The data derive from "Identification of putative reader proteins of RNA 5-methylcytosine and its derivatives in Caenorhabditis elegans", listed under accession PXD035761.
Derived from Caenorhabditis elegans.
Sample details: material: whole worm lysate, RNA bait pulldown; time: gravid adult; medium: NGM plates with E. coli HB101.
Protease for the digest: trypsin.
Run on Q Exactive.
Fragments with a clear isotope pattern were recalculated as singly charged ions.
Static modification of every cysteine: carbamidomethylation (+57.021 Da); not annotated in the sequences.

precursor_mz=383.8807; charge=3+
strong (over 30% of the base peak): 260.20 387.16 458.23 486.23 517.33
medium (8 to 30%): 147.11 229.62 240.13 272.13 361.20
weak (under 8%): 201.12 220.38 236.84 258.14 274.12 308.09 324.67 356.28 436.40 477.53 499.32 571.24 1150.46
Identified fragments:
y1+ +K	147.11
y2+ +I	260.20
y5+ +GSI	517.33
b2+ +DR	272.13
b3+ +D	387.16
b4+ +V	486.23
y5-H2O+	499.32
a4+	458.23
internal-SI	201.12
internal-GSI-H2O	240.13
internal-GSI	258.14
Call: DRDVFGSIIK [0.99]
Modified residues: none; Calculated monoisotopic mass: 1148.6190 Da; Bonds covered: 6 of 9; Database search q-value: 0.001